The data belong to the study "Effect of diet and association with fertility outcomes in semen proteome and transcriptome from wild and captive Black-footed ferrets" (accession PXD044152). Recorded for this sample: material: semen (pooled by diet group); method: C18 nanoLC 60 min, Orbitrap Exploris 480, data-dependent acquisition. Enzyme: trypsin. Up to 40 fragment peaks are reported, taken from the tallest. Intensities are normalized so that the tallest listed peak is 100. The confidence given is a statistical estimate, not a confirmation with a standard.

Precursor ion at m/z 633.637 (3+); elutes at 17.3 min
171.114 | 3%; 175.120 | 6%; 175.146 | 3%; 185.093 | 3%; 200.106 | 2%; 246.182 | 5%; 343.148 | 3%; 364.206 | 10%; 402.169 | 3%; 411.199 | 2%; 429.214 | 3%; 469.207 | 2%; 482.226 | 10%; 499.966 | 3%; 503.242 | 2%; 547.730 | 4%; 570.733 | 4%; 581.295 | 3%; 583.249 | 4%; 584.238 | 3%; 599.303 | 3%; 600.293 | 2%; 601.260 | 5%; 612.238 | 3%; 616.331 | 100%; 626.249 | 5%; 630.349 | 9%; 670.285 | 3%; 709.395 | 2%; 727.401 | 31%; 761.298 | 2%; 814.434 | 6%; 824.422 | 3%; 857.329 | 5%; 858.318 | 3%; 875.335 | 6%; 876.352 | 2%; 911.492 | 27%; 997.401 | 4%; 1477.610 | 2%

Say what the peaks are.
727.40 y_7 | 911.49 y_9 | 364.21 y_7++ | 482.23 internal PPATD | 630.35 y_6 | 875.34 b_8 | 814.43 y_8 | 857.33 b_8-H2O | 246.18 y_2 | 601.26 b_6 | 583.25 b_6-H2O | 185.09 internal PS | 858.32 b_8-NH3 | 584.24 b_6-NH3 | 581.30 internal PPATDV | 429.21 b_4 | 200.11 b_2 | 469.21 b_5-NH3 | 709.40 y_7-H2O | 761.30 b_7 | 411.20 b_4-H2O

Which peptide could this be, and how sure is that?
QATQGDC[+57.0215]NIPSPPATDVK (0.99)